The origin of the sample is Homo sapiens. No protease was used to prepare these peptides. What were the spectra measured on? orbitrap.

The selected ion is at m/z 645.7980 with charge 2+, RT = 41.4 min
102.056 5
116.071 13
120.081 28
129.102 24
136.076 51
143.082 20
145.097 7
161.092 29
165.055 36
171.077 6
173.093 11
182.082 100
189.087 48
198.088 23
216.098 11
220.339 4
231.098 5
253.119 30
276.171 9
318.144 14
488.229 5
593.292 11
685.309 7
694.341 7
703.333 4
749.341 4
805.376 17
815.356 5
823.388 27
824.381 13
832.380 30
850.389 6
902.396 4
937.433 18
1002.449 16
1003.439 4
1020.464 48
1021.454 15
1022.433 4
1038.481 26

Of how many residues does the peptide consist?
11 residues.

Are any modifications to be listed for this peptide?
No, none.

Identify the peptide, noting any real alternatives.
STFKETENTAY (firm, 99%)

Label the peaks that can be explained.
y1 at 182.082, y2 at 253.119, b2 at 189.087, b5 at 593.292, b6 at 694.341, b7 at 823.388, b8 at 937.433, b9 at 1038.481, b2-H2O at 171.077, b3-H2O at 318.144, b7-H2O at 805.376, b9-H2O at 1020.464, b9-NH3 at 1021.454, a2 at 161.092, TA-CO internal at 145.097, TA internal at 173.093, NT-H2O internal at 198.088, NT internal at 216.098, ET internal at 231.098, FK internal at 276.171, E immonium at 102.056, F immonium at 120.081, Y immonium at 136.076

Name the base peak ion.
m/z 182.082 is y1: the last residue (Y), charge 1+.

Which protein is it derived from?
WD repeat-containing protein 44 (WDR44, Q5JSH3), residues 34 to 44.

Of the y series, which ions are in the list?
y1 and y2.